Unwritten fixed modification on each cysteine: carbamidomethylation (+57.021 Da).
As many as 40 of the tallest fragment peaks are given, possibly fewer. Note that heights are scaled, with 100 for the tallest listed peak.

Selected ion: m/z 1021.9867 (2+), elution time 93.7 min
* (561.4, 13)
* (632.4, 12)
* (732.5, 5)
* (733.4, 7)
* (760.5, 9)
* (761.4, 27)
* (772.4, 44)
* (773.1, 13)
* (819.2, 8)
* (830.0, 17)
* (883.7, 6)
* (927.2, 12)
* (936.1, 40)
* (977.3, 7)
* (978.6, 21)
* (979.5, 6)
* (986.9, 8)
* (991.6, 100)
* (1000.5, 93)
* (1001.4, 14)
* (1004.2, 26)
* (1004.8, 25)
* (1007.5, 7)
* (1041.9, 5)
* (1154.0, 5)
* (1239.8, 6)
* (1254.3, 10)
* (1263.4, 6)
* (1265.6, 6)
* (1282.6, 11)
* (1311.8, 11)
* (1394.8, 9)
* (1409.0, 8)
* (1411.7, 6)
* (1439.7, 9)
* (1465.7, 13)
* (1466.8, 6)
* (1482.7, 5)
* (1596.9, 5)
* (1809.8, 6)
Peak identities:
m/z 561.4: y5
m/z 632.4: y6
m/z 761.4: y7
m/z 772.4: y14++
m/z 830.0: y15++
m/z 927.2: y17-H2O++
m/z 936.1: y17++
m/z 1265.6: b11-NH3
m/z 1282.6: b11
m/z 1411.7: b12
m/z 1465.7: b13-NH3
m/z 1466.8: b13-NH3 13C
m/z 1482.7: b13
m/z 1809.8: b16
Potential peptides: {"(carb)-EPDDTPVRLTDEAPMVSK": "40%", "something unlisted": "60%"}
Neutral mass: 2041.959 Da

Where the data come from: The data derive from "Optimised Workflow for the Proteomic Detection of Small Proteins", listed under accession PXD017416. Species: Bacillus subtilis subsp. subtilis str. 168. Digested with trypsin. The fragmentation method was CID. Fragments were measured at unit resolution, so match them within 0.5 m/z.